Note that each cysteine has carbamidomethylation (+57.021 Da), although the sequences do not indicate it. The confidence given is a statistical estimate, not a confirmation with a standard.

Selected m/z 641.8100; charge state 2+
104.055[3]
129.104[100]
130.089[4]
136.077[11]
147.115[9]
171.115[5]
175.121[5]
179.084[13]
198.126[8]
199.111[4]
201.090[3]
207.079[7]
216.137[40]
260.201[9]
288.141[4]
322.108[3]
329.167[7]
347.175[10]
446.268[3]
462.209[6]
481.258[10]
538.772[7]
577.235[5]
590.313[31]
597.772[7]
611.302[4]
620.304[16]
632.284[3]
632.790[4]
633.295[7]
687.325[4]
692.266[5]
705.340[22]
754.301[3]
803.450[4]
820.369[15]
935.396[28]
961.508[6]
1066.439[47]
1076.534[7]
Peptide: [Carbamyl]-YDGTNDKGELK (confidence 0.65) or [Carbamyl]-YDGTNDKGEIK (confidence 0.25)
Neutral mass: 1281.605 Da
Annotated peaks, assuming the first:
129.104: y1-18
130.089: y1-17
136.077: imm(Y)
147.115: y1
179.084: a1
207.079: b1
260.201: y2
322.108: b2
446.268: y4
481.258: y9(2+)
538.772: y10(2+)
633.295: precursor-17(2+)
961.508: y9
1076.534: y10

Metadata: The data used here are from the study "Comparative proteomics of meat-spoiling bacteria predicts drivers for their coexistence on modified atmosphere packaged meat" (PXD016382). Experimental condition: material: bacterial cells; medium: meat simulation medium; time: exponential growth phase. Cleavage enzyme: trypsin. How were the spectra acquired? On Q Exactive HF-X, using HCD.